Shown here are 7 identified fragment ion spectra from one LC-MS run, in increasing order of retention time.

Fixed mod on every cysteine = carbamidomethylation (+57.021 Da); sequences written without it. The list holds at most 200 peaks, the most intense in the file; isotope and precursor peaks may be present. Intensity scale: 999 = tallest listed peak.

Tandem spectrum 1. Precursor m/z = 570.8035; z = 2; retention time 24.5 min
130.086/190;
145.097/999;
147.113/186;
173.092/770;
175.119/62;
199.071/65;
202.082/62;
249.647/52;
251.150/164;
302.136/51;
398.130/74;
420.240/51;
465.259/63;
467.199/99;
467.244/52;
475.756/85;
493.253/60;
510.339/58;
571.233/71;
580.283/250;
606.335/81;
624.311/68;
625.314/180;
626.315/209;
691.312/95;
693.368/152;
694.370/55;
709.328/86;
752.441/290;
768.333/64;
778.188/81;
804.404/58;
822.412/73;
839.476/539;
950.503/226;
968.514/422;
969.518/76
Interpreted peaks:
- 130.09: y1-NH3
- 145.10: a2
- 147.11: y1
- 173.09: b2
- 202.08: internal SGG
- 251.15: internal HL
- 302.14: b3
- 420.24: y8++
- 475.76: y9-H2O++
- 510.34: y4
- 752.44: y7
- 768.33: b8
- 839.48: y8
- 950.50: y9-H2O
- 968.51: y9
- 969.52: y9 13C
Hits: {"TAESGGQHLIK": 0.99}

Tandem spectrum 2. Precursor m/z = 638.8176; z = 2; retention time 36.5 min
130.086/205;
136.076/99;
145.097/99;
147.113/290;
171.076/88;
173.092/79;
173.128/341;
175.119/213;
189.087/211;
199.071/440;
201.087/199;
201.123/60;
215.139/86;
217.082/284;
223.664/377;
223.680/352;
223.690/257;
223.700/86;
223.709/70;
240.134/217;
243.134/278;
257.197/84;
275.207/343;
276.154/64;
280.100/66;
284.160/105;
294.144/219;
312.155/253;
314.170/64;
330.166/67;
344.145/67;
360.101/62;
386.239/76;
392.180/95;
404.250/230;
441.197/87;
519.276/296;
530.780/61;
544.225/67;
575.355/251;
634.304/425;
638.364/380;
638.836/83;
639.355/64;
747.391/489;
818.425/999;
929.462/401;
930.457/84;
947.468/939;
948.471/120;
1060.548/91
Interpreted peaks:
- 130.09: y1-NH3
- 147.11: y1
- 173.09: internal EA-CO
- 173.13: internal SI-CO
- 189.09: a2
- 199.07: b2-H2O
- 201.09: internal EA
- 201.12: internal SI
- 215.14: internal IE-CO
- 217.08: b2
- 243.13: internal IE
- 257.20: y2-H2O
- 275.21: y2
- 312.16: b3-H2O
- 314.17: internal IEA
- 330.17: b3
- 344.15: internal IDD
- 360.10: internal DDE
- 386.24: y3-H2O
- 404.25: y3
- 441.20: b4-H2O
- 519.28: y4
- 530.78: y9++
- 634.30: y5
- 747.39: y6
- 818.43: y7
- 929.46: y8-H2O
- 930.46: y8-H2O 13C
- 947.47: y8
- 948.47: y8 13C
- 1060.55: y9
Hits: {"ESIEAIDDEKK": 0.99}

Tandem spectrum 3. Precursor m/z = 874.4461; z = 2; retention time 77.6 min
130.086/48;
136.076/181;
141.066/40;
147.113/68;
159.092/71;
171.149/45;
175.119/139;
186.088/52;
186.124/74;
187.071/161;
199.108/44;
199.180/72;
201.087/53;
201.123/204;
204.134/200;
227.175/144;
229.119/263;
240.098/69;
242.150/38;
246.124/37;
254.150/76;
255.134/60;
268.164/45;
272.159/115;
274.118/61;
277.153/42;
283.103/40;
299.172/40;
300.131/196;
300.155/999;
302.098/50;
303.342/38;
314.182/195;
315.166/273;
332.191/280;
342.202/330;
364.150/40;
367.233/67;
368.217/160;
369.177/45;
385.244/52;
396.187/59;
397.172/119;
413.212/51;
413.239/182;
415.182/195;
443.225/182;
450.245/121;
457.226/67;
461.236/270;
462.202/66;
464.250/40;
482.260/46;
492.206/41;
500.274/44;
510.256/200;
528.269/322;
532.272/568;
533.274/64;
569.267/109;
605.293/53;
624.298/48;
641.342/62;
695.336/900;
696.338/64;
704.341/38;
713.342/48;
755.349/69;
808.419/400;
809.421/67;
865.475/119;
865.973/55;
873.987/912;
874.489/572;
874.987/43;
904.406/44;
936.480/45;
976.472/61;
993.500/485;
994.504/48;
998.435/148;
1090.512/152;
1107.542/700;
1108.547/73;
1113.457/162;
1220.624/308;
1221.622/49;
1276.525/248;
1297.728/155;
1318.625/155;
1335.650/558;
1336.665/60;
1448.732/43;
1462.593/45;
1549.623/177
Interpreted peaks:
- 130.09: y1-NH3
- 136.08: imm(Y)
- 147.11: y1
- 186.09: internal GQ
- 186.12: y2-H2O
- 187.07: b2
- 199.18: internal LL-CO
- 201.09: internal AE
- 201.12: internal DL-CO
- 204.13: y2
- 227.18: internal LL
- 229.12: internal DL
- 242.15: internal QI
- 272.16: a3
- 277.15: internal IY
- 299.17: internal GQI
- 300.13: internal NGQ
- 300.16: b3
- 314.18: y3-H2O
- 315.17: y3-NH3
- 332.19: y3
- 342.20: internal DLL
- 364.15: internal YAE
- 385.24: a4
- 413.21: internal INGQ
- 413.24: b4
- 443.23: y4-H2O
- 457.23: internal DLLD
- 461.24: y4
- 492.21: internal YAEQ
- 500.27: a5
- 510.26: b5-H2O
- 528.27: b5
- 532.27: y5
- 533.27: y5 13C
- 695.34: y6
- 696.34: y6 13C
- 808.42: y7
- 809.42: y7 13C
- 936.48: y8
- 976.47: y9-NH3
- 993.50: y9
- 994.50: y9 13C
- 1090.51: y10-NH3
- 1107.54: y10
- 1108.55: y10 13C
- 1220.62: y11
- 1221.62: y11 13C
- 1318.63: y12-NH3
- 1335.65: y12
- 1336.67: y12 13C
- 1448.73: y13
Hits: {"ADLLDINGQIYAEQGK": 0.99}

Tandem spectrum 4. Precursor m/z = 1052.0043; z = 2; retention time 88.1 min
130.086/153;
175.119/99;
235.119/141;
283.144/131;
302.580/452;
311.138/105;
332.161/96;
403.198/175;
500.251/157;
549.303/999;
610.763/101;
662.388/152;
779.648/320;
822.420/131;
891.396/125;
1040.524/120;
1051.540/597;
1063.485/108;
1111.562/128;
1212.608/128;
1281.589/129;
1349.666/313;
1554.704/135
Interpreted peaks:
- 130.09: y1-NH3
- 283.14: a2
- 311.14: b2
- 332.16: internal PSF
- 403.20: internal PSFA
- 549.30: y5
- 662.39: y6
- 822.42: y7
- 891.40: b7
- 1040.52: y9
- 1063.49: b9
- 1111.56: y10
- 1212.61: y11
- 1281.59: b11
- 1349.67: y12
- 1554.70: b13
Hits: {"FYNSEIHTAAFCLPSFAK": 0.90}

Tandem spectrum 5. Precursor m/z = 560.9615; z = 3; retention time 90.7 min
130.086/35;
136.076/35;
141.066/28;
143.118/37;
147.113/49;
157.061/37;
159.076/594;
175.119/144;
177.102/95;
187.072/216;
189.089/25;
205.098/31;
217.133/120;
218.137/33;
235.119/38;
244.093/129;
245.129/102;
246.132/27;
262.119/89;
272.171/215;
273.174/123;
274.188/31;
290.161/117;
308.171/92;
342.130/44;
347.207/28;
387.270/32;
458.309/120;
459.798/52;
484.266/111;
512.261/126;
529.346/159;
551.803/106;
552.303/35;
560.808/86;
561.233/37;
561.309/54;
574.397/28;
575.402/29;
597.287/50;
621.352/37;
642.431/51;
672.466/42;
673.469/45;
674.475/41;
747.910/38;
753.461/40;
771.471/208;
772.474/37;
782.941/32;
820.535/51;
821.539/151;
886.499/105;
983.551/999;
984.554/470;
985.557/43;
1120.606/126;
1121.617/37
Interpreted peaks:
- 159.08: a2
- 175.12: y1
- 177.10: internal GF-CO
- 187.07: b2
- 205.10: internal GF
- 235.12: internal HP
- 244.09: b3
- 262.12: internal GFG
- 274.19: y2
- 308.17: internal GIH
- 342.13: internal PDE
- 387.27: y3
- 458.31: y4
- 529.35: y5
- 551.80: y10-H2O++
- 552.30: y10-H2O++ 13C
- 597.29: internal PDEIAA
- 642.43: y6
- 747.91: y14++
- 753.46: y7-H2O
- 771.47: y7
- 772.47: y7 13C
- 886.50: y8
- 983.55: y9
- 984.55: y9 13C
- 985.56: y9 13C2
- 1120.61: y10
- 1121.62: y10 13C
Hits: {"DAGFGIHPDEIAAIVR": 0.99}

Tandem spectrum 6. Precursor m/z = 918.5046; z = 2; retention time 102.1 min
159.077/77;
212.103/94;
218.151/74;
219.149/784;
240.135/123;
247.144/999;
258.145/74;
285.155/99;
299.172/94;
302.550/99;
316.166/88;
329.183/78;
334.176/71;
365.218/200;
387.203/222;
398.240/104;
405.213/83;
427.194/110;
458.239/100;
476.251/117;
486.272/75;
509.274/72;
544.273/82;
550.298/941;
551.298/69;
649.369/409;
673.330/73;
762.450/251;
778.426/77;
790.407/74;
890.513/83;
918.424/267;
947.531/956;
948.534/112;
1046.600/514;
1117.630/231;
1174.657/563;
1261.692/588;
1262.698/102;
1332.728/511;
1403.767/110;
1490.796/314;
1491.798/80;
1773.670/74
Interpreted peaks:
- 159.08: internal SA
- 218.15: y2
- 219.15: a2
- 240.14: internal VSA-H2O
- 247.14: b2
- 258.15: internal VSA
- 285.16: internal VGQ
- 299.17: internal GQL
- 316.17: internal FVS-H2O
- 329.18: internal VSAA
- 334.18: internal FVS
- 365.22: y3
- 398.24: internal VGQL
- 405.21: internal FVSA
- 476.25: y4-NH3
- 486.27: b5-H2O
- 550.30: y5
- 551.30: y5 13C
- 649.37: y6
- 762.45: y7
- 790.41: b9
- 890.51: y8
- 947.53: y9
- 948.53: y9 13C
- 1046.60: y10
- 1117.63: y11
- 1174.66: y12
- 1261.69: y13
- 1262.70: y13 13C
- 1332.73: y14
- 1403.77: y15
- 1490.80: y16
- 1491.80: y16 13C
Hits: {"VFVSAASGAVGQLVGQFAK": 0.99}

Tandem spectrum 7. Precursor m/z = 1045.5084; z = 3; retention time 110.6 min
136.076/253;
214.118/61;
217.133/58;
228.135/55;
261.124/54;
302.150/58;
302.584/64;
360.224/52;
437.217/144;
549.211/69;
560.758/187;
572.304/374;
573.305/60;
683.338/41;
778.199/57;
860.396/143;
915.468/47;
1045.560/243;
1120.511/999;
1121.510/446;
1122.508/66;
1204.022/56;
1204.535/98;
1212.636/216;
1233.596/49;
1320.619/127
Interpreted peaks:
- 136.08: imm(Y)
- 214.12: b2
- 261.12: internal PY
- 302.15: internal PFG
- 360.22: y4
- 549.21: internal PYCQ
- 560.76: y10++
- 572.30: y6
- 573.31: y6 13C
- 683.34: y7-NH3
- 860.40: y8
- 1120.51: y10
- 1121.51: y10 13C
- 1122.51: y10 13C2
- 1233.60: y11
- 1320.62: y12
Hits: {"VNSLTSIETELPFGYYSLPYCQPDGGVK": 0.90}

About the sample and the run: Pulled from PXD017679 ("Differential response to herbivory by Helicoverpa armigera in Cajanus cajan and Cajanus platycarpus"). The sample analysed here came from Cajanus cajan. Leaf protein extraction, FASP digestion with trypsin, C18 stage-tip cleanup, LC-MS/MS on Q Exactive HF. Experimental condition: material: leaf. The enzyme used for digestion was trypsin. For these measurements the instrument was Q Exactive HF.